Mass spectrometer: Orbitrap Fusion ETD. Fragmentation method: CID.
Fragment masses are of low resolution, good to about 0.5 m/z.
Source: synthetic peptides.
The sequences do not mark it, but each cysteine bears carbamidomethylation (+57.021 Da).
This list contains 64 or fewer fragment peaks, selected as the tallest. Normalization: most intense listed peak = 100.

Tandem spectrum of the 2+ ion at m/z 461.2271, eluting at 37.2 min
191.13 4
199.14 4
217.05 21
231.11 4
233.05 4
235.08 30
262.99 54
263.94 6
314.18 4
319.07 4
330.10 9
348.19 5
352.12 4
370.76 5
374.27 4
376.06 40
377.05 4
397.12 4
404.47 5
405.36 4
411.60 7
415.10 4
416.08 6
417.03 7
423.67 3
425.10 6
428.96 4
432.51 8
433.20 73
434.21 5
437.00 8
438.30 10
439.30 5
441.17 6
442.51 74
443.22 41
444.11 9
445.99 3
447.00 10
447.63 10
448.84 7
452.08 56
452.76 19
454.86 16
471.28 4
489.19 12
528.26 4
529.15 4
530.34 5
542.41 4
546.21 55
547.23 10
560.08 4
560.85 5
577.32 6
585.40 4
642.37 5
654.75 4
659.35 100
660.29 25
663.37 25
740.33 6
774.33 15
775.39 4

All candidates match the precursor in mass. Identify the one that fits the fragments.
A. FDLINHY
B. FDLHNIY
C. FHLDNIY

FDLINHY, labeled A. In terms of matched b and y ions, the counts are 11 for A, 9 for B and 4 for C.

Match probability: 0.99
Explained peaks: 235.08 is a2; 262.99 is b2; 319.07 is y2; 330.10 is y5^2; 348.19 is a3; 376.06 is b3; 377.05 is b3 isotope; 415.10 is y3-H2O; 416.08 is y3-NH3; 433.20 is y3; 434.21 is y3 isotope; 452.08 is precursor-H2O^2; 471.28 is b4-H2O; 489.19 is b4; 546.21 is y4; 547.23 is y4 isotope; 659.35 is y5; 660.29 is y5 isotope; 740.33 is b6; 774.33 is y6; 775.39 is y6 isotope